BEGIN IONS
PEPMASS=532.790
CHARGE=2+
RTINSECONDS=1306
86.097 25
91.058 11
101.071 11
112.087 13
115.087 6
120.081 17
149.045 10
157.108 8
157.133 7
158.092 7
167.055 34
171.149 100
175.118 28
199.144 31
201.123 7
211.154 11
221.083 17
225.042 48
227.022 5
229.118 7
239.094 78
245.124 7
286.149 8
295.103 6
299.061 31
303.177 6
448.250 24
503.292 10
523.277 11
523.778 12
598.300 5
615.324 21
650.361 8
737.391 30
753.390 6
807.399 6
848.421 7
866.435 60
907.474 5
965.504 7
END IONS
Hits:
- VVESFTVQR (99%)
Mods: none; Chemical formula: C47H77N13O15; Calculated monoisotopic mass: 1063.5662 Da; Intensity explained: 49%; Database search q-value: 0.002; Neutral mass: 1063.565 Da; Order not shown by the fragments: T6-V7
Ions assigned: 171.149: a2, 866.435: y7, 199.144: b2, 737.391: y6, 175.118: y1, 120.081: F immonium, 112.087: R-NH3 immonium, 101.071: Q immonium, 503.292: y4, 157.108: y1-H2O, 650.361: y5, 286.149: y2-NH3, 848.421: y7-H2O, 201.123: int(TV), 965.504: y8, 229.118: int(VE), 158.092: y1-NH3, 303.177: y2

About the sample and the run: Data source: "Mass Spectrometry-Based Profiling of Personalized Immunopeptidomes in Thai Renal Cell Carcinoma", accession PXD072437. Material from Homo sapiens was analysed. Sample conditions: material: kidney tumour tissue; clinical group: renal cell carcinoma; extract: HLA class I immunopeptides (W6/32 immunoprecipitation); fraction: 1. There was no protease digestion in this experiment. Instrument = Q Exactive HF.